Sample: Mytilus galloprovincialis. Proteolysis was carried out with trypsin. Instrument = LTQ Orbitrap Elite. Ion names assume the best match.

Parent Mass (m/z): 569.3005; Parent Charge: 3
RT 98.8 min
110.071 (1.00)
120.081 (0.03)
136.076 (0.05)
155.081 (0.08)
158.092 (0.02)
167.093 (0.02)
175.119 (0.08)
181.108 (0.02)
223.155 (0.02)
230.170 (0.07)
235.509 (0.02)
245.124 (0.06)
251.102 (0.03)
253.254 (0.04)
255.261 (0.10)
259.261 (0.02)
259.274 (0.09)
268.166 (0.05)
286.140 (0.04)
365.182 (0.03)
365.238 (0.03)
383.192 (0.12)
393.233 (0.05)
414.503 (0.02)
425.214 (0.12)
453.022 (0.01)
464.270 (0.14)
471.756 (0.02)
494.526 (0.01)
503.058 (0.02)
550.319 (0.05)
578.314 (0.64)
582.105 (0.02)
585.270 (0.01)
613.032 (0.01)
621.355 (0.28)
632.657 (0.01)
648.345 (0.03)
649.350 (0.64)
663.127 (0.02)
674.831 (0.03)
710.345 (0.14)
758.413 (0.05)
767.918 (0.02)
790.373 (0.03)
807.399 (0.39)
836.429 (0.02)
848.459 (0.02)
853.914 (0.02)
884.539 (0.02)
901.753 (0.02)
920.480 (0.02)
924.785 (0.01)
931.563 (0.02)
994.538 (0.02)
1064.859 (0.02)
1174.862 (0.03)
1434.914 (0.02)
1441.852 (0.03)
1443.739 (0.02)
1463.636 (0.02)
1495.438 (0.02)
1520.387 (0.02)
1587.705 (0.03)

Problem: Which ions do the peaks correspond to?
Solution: 175.119 y1, 425.214 y3, 710.345 y6, 807.399 y7, 920.480 y8, 393.233 b1, 464.270 b2, 578.314 b3, 649.350 b4, 158.092 y1-NH3, 245.124 y2-NH3, 790.373 y7-NH3, 365.238 a1, 550.319 a3, 621.355 a4, 155.081 internal PG, 251.102 internal YS, 268.166 internal IPG, 286.140 internal GLD, 383.192 internal PGLD, 110.071 immonium H, 136.076 immonium Y, 230.170 intact tag

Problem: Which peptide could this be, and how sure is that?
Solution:
- [+229.1629]-YANAHIPGLDYSR (99%)

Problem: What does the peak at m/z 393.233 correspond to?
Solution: m/z 393.233, ion b1, the first residue (Y), charge 1+.